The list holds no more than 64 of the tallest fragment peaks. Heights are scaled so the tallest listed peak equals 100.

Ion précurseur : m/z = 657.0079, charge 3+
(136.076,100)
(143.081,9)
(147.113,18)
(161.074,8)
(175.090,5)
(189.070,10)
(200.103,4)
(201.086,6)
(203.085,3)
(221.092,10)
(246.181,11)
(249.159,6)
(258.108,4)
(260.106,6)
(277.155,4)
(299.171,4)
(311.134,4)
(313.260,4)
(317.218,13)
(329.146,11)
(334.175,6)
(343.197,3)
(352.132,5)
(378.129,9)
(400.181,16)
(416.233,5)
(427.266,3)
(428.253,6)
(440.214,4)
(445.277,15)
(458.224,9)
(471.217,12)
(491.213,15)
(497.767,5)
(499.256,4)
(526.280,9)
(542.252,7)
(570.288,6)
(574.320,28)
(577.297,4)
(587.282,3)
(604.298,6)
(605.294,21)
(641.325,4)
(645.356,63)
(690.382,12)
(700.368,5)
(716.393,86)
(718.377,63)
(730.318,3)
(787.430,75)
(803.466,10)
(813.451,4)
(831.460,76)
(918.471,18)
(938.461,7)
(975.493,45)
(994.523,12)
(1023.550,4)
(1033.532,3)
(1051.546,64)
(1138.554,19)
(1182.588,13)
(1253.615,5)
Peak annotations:
* 147.113 = y1
* 246.181 = y2
* 317.218 = y3
* 445.277 = y4
* 574.320 = y5
* 645.356 = y6
* 716.393 = y7
* 787.430 = y8
* 918.471 = y9
* 975.493 = y10
* 1138.554 = y11
* 343.197 = b3
* 458.224 = b4
* 605.294 = b5
* 718.377 = b6
* 831.460 = b7
* 416.233 = b7^2
* 994.523 = b8
* 497.767 = b8^2
* 1051.546 = b9
* 526.280 = b9^2
* 1182.588 = b10
* 1253.615 = b11
* 427.266 = y4-H2O
* 428.253 = y4-NH3
* 440.214 = b4-H2O
* 587.282 = b5-H2O
* 700.368 = b6-H2O
* 813.451 = b7-H2O
* 1033.532 = b9-H2O
* 577.297 = a5
* 690.382 = a6
* 803.466 = a7
* 1023.550 = a9
* 143.081 = int(AA)
* 161.074 = int(GM-CO)
* 175.090 = int(MA-CO)
* 189.070 = int(GM)
* 200.103 = int(QA)
* 201.086 = int(AE)
* 203.085 = int(MA)
* 221.092 = int(YG)
* 249.159 = int(LY-CO)
* 258.108 = int(EQ)
* 260.106 = int(GMA)
* 277.155 = int(LY)
* 299.171 = int(QAV)
* 311.134 = int(AEQ-H2O)
* 329.146 = int(AEQ)
* 334.175 = int(LYG)
* 352.132 = int(YGM)
* 378.129 = int(DDF)
* 400.181 = int(AAEQ)
* 491.213 = int(DDFI)
* 136.076 = Y immonium
Match: KVDDFILYGMAAAEQAVK
Estimated probability: 99%
Modified residues: none
Calculated mass: 1968.0026 Da
Error: -0.4 ppm
Intensity explained: 95%
Species: Paracoccus denitrificans
Precursor neutral mass: 1968.002 Da
Order not fixed by the main ion series: K1-D3

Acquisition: organism=Paracoccus denitrificans SD1. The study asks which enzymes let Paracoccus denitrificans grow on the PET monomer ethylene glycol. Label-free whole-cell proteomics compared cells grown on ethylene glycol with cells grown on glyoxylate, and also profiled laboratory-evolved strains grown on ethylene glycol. The sample: material: cells. Peptides were generated by digestion with trypsin. Fragmentation by HCD; spectra measured on Orbitrap Exploris 480.